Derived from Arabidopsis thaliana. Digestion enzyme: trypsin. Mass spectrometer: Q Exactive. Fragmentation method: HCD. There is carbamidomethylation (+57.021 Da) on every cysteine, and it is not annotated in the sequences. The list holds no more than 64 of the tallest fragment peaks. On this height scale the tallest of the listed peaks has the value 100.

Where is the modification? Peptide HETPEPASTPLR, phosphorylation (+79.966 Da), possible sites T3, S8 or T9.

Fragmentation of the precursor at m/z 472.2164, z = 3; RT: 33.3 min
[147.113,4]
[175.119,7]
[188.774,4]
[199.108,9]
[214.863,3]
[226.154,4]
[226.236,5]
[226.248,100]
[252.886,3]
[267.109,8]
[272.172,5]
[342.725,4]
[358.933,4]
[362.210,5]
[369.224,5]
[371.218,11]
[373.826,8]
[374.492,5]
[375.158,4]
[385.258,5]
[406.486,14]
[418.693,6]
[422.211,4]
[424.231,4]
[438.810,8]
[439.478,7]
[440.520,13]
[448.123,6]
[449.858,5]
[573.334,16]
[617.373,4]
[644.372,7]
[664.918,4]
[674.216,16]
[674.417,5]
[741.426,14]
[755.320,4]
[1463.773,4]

The fragment evidence, y5 at 573.334, b5 at 674.216 and y7 at 741.426, agrees with T3 but not with S8. When tested against y5 at 573.334, b5 at 674.216 and y7 at 741.426, the placement at T3 holds and the placement at T9 does not. It sits on T3: HET[+79.9663]PEPASTPLR.

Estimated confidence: near certain
What each peak is: 175.119 y1, 267.109 b2, 362.210 y7-H2O++, 371.218 y7++, 385.258 y3, 448.123 b3, 573.334 y5, 644.372 y6, 674.216 b5, 741.426 y7